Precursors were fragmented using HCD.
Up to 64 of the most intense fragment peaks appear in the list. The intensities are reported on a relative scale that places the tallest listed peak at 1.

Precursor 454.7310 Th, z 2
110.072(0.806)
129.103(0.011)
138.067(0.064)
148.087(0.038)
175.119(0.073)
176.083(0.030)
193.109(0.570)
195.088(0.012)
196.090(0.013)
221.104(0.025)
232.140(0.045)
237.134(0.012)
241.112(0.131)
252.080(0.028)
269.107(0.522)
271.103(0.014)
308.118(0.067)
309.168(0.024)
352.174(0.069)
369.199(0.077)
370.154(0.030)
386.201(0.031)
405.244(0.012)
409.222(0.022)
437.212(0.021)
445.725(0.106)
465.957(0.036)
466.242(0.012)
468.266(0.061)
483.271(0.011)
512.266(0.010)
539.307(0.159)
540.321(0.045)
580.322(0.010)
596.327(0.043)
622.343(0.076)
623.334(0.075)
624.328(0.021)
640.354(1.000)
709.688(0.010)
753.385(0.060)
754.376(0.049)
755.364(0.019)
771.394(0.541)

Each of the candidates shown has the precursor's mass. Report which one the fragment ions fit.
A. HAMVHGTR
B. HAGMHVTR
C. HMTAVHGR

It is C, HMTAVHGR.

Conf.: 0.99
Identified fragments: Imm-H = 110.072 | y1 = 175.119 | internal HG = 195.088 | b4++ = 221.104 | y2 = 232.140 | internal VH = 237.134 | a2 = 241.112 | b2 = 269.107 | y3-NH3 = 352.174 | y3 = 369.199 | b3 = 370.154 | y7++ = 386.201 | internal TAVH = 409.222 | precursor-H2O++ = 445.725 | y4 = 468.266 | y5 = 539.307 | y6-H2O = 622.343 | y6-NH3 = 623.334 | y6 = 640.354 | y7-H2O = 753.385 | y7-NH3 = 754.376 | y7 = 771.394